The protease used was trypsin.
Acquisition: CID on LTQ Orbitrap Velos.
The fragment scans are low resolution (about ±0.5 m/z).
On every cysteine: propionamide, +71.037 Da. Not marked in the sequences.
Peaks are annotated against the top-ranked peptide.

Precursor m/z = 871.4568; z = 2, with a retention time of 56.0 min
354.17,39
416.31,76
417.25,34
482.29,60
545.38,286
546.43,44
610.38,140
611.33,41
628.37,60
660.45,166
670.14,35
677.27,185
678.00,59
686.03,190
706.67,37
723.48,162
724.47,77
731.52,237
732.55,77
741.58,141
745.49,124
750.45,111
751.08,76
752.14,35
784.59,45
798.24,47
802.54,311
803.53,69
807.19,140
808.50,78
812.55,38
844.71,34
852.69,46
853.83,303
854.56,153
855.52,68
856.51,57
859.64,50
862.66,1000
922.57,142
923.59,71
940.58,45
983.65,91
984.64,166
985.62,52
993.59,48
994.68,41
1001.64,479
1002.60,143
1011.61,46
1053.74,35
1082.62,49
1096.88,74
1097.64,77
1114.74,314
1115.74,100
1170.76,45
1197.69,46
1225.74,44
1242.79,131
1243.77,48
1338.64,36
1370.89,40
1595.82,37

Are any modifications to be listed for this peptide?
No, nothing to report.

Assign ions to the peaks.
416.31 y3 +LRK | 545.38 y4 +E | 660.45 y5 +D | 731.52 y6 +A | 802.54 y7 +A | 1001.64 y9 +QA | 1114.74 y10 +I | 1242.79 y11 +Q | 1370.89 y12 +Q | 686.03 y12++ | 750.45 y13++ +E | 807.19 y14++ +L | 628.37 b5 | 940.58 b8 +IQA | 1011.61 b9 +A | 1082.62 b10 +A | 1197.69 b11 +D | 1595.82 b14 +ELR | 784.59 y7-H2O | 984.64 y9-NH3 | 1097.64 y10-NH3 | 1225.74 y11-NH3 | 354.17 b3-H2O | 482.29 b4-H2O | 610.38 b5-H2O | 723.48 b6-H2O | 922.57 b8-H2O | 993.59 b9-H2O | 741.58 b6 or y13-H2O++ | 983.65 y9-H2O or a9 | 862.66 parent-H2O++ | 546.43 y4 isotope | 732.55 y6 isotope | 803.53 y7 isotope | 985.62 y9-NH3 isotope | 1002.60 y9 isotope | 1115.74 y10 isotope | 1243.77 y11 isotope

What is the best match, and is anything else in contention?
1) ELEQQIQAAADELRK: 99%